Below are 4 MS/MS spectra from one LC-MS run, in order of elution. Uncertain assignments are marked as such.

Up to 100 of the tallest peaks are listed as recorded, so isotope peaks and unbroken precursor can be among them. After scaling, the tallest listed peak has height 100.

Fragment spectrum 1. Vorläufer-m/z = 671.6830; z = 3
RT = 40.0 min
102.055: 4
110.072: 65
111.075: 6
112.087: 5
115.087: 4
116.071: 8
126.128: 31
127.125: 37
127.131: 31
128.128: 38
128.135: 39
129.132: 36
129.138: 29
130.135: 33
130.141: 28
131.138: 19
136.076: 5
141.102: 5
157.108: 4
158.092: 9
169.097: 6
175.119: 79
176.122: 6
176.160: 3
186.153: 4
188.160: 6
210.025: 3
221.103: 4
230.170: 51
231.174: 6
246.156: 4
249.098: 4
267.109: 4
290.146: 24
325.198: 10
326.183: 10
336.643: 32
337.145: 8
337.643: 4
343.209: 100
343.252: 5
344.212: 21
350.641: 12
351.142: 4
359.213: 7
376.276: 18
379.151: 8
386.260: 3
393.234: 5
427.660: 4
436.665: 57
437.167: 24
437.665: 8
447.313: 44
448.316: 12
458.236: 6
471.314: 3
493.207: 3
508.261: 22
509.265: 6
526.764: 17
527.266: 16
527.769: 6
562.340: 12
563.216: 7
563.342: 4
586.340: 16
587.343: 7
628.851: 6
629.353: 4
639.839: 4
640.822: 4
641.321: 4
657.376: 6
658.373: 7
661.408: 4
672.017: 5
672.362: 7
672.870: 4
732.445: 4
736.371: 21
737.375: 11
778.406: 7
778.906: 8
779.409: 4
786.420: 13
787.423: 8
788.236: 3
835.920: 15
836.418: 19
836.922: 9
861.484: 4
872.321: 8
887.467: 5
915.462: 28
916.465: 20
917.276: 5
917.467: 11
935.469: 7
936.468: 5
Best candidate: (tmt)-YDLDFK(tmt)SP(ox)DDPAR
Confidence: tentative
Labelled peaks: 112.087 = Imm-R-NH3, 126.128 = reporter ion, 127.125 = reporter ion, 127.131 = reporter ion, 128.128 = reporter ion, 128.135 = reporter ion, 129.132 = reporter ion, 129.138 = reporter ion, 130.135 = reporter ion, 130.141 = reporter ion, 131.138 = reporter ion, 136.076 = Imm-Y, 157.108 = y1-H2O, 158.092 = y1-NH3, 175.119 = y1, 176.122 = y1+i, 230.170 = tag ion, 231.174 = tag ion+i, 246.156 = y2, 325.198 = y3-H2O, 326.183 = y3-NH3, 343.209 = y3, 344.212 = y3+i, 393.234 = b1, 458.236 = y4, 508.261 = b2, 509.265 = b2+i, 736.371 = b4, 737.375 = b4+i, 778.406 = b9^2, 778.906 = b9^2+i, 779.409 = b9^2+2i, 835.920 = b10^2, 836.418 = b10^2+i, 836.922 = b10^2+2i

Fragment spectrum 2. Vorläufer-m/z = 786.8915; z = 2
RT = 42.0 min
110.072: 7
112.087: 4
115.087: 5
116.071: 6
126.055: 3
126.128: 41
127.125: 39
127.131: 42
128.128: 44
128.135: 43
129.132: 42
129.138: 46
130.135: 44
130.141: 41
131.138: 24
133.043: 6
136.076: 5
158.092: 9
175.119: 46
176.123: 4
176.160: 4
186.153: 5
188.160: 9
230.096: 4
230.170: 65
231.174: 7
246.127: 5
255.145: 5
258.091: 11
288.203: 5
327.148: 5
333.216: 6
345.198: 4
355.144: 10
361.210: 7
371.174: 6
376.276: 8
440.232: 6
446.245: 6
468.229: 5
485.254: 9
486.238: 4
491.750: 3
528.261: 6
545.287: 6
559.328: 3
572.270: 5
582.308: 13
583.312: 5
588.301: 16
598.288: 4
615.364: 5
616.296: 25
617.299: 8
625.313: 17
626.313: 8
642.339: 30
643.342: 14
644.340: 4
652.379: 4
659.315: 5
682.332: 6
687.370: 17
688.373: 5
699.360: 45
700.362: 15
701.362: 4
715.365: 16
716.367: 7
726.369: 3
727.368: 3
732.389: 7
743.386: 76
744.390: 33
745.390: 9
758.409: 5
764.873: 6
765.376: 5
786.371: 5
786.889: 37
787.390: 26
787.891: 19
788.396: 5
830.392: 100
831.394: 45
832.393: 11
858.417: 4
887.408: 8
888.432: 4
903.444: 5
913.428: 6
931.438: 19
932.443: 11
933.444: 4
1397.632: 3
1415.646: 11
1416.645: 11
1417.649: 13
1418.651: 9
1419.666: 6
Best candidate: (tmt)-MD(-h2o)GTVDTPPC(cam)LR
Confidence: leaning
Other possibilities: (tmt)-MDGT(-h2o)VDTPPC(cam)LR - doubtful
From protein: Ryanodine receptor 1 (Ryr1, E9PZQ0)
Labelled peaks (best match): 112.087 = Imm-R-NH3, 126.128 = reporter ion, 127.125 = reporter ion, 127.131 = reporter ion, 128.128 = reporter ion, 128.135 = reporter ion, 129.132 = reporter ion, 129.138 = reporter ion, 130.135 = reporter ion, 130.141 = reporter ion, 131.138 = reporter ion, 133.043 = Imm-C(cam), 158.092 = y1-NH3, 175.119 = y1, 176.123 = y1+i, 230.096 = int. PC(cam)-CO, 230.170 = tag ion, 231.174 = tag ion+i, 258.091 = int. PC(cam), 288.203 = y2, 333.216 = a1, 355.144 = int. PPC(cam), 361.210 = b1, 371.174 = int. PC(cam)L, 468.229 = int. PPC(cam)L, 528.261 = y4-NH3, 545.287 = y4, 588.301 = a4, 598.288 = b4-H2O, 616.296 = b4, 617.299 = b4+i, 625.313 = y5-NH3, 626.313 = y5-NH3+i, 642.339 = y5, 643.342 = y5+i, 644.340 = y5+2i, 687.370 = a5, 688.373 = a5+i, 715.365 = b5, 716.367 = b5+i, 743.386 = y6, 744.390 = y6+i, 745.390 = y6+2i, 786.889 = precursor^2, 787.390 = precursor^2+i, 787.891 = precursor^2+2i, 788.396 = precursor^2+3i, 830.392 = b6, 831.394 = b6+i, 832.393 = b6+2i, 858.417 = y7, 903.444 = a7, 913.428 = b7-H2O, 931.438 = b7, 932.443 = b7+i, 933.444 = b7+2i

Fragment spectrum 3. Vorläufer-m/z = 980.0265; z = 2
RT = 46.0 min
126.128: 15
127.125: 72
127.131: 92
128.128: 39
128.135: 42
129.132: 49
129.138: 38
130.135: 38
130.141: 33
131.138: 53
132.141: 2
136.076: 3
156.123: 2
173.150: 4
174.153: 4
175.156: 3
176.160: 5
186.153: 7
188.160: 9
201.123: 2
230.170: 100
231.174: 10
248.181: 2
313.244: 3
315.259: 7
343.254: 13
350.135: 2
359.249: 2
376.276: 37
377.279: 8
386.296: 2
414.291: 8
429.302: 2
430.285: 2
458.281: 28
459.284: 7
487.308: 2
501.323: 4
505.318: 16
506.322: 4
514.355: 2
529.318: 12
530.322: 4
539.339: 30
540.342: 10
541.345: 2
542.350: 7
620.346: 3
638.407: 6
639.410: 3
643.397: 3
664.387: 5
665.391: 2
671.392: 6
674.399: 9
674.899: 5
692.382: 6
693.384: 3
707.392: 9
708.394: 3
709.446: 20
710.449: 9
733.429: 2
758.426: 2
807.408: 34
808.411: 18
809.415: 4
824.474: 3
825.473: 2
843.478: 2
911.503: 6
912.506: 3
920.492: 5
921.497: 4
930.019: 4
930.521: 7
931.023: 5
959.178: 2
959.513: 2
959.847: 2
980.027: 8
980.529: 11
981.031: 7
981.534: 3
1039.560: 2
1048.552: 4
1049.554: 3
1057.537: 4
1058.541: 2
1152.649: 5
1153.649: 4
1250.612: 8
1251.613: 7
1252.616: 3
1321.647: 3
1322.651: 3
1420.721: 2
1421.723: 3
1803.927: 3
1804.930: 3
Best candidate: (tmt)-K(succ)AYDLQSDAVYK(tmt)
Confidence: fairly confident
Formula: C83[13C]8H141N17[15N]2O28
Error: -0.9 ppm
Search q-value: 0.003
From protein: Nebulin (Neb, A0A571BF58)
Residues the ladder does not order: none
Labelled peaks: 126.128 = reporter ion, 127.125 = reporter ion, 127.131 = reporter ion, 128.128 = reporter ion, 128.135 = reporter ion, 129.132 = reporter ion, 129.138 = reporter ion, 130.135 = reporter ion, 130.141 = reporter ion, 131.138 = reporter ion, 132.141 = reporter ion+i, 136.076 = Imm-Y, 230.170 = tag ion, 231.174 = tag ion+i, 350.135 = int. AYD, 359.249 = y1-NH3, 376.276 = y1, 377.279 = y1+i, 430.285 = a1, 458.281 = b1, 459.284 = b1+i, 501.323 = a2, 529.318 = b2, 530.322 = b2+i, 539.339 = y2, 540.342 = y2+i, 541.345 = y2+2i, 638.407 = y3, 639.410 = y3+i, 664.387 = a3, 665.391 = a3+i, 692.382 = b3, 693.384 = b3+i, 709.446 = y4, 710.449 = y4+i, 807.408 = b4, 808.411 = b4+i, 809.415 = b4+2i, 824.474 = y5, 825.473 = y5+i, 911.503 = y6, 912.506 = y6+i, 920.492 = b5, 921.497 = b5+i, 980.027 = precursor^2, 980.529 = precursor^2+i, 981.031 = precursor^2+2i, 981.534 = precursor^2+3i, 1039.560 = y7, 1048.552 = b6, 1049.554 = b6+i, 1152.649 = y8, 1153.649 = y8+i, 1250.612 = b8, 1251.613 = b8+i, 1252.616 = b8+2i, 1321.647 = b9, 1322.651 = b9+i, 1420.721 = b10, 1421.723 = b10+i

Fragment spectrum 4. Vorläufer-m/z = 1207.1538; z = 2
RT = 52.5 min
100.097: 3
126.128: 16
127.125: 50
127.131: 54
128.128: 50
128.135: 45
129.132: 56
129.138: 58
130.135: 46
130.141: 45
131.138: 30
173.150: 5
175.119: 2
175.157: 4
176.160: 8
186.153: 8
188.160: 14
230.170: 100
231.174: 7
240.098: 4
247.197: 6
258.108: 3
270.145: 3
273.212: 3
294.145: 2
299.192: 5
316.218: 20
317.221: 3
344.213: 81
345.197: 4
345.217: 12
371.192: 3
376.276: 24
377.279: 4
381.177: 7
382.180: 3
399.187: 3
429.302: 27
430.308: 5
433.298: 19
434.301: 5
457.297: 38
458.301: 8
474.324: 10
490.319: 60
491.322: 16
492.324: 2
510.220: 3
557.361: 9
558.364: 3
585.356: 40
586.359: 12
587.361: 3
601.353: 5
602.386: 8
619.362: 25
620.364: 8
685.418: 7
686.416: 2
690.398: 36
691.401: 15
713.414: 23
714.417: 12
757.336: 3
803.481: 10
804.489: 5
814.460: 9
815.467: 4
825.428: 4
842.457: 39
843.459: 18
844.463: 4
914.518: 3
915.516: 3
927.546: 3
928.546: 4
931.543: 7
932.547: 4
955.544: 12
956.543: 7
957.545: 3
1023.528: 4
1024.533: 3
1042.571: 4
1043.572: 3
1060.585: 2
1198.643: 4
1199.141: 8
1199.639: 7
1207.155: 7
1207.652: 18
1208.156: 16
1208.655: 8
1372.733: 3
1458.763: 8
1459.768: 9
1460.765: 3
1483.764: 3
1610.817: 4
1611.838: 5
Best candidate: (tmt)-NLQQEISD(-h2o)LTEQIAEGGK(tmt)
Confidence: leaning
Other possibilities: (tmt)-NLQQEISDLT(-h2o)EQIAEGGK(tmt) - doubtful
Labelled peaks (best match): 126.128 = reporter ion, 127.125 = reporter ion, 127.131 = reporter ion, 128.128 = reporter ion, 128.135 = reporter ion, 129.132 = reporter ion, 129.138 = reporter ion, 130.135 = reporter ion, 130.141 = reporter ion, 131.138 = reporter ion, 230.170 = tag ion, 231.174 = tag ion+i, 240.098 = int. QE-H2O, 258.108 = int. QE, 316.218 = a1, 317.221 = a1+i, 344.213 = b1, 345.217 = b1+i, 371.192 = int. QEI, 376.276 = y1, 377.279 = y1+i, 399.187 = int. SD(-h2o)LT, 429.302 = a2, 430.308 = a2+i, 433.298 = y2, 434.301 = y2+i, 457.297 = b2, 458.301 = b2+i, 490.319 = y3, 491.322 = y3+i, 492.324 = y3+2i, 557.361 = a3, 558.364 = a3+i, 585.356 = b3, 586.359 = b3+i, 587.361 = b3+2i, 601.353 = y4-H2O, 619.362 = y4, 620.364 = y4+i, 685.418 = a4, 686.416 = a4+i, 690.398 = y5, 691.401 = y5+i, 713.414 = b4, 714.417 = b4+i, 803.481 = y6, 804.489 = y6+i, 814.460 = a5, 815.467 = a5+i, 825.428 = b5-NH3, 842.457 = b5, 843.459 = b5+i, 844.463 = b5+2i, 914.518 = y7-NH3, 915.516 = y7-NH3+i, 927.546 = a6, 928.546 = a6+i, 931.543 = y7, 932.547 = y7+i, 955.544 = b6, 956.543 = b6+i, 957.545 = b6+2i, 1042.571 = b7, 1043.572 = b7+i, 1060.585 = y8, 1198.643 = precursor-NH3^2, 1199.141 = precursor-NH3^2+i, 1199.639 = precursor-NH3^2+2i, 1207.155 = precursor^2, 1207.652 = precursor^2+i, 1208.156 = precursor^2+2i, 1208.655 = precursor^2+3i, 1458.763 = y12, 1459.768 = y12+i, 1460.765 = y12+2i, 1610.817 = b12

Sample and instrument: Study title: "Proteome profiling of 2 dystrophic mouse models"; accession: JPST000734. The analysed material came from Mus musculus. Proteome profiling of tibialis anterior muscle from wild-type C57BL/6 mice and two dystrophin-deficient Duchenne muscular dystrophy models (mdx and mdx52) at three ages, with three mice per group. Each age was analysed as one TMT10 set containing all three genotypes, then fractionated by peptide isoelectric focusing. Recorded for this sample: strain: C57BL/6 background; material: tibialis anterior muscle; health: mixed: healthy and Duchenne muscular dystrophy models; time: 16 weeks of age; multiplexed genotypes: wild type, mdx, mdx52 (3 mice each); fraction: IEF fraction 19. Proteolytic enzyme: trypsin. Acquisition details: instrument Q Exactive, fragmentation HCD.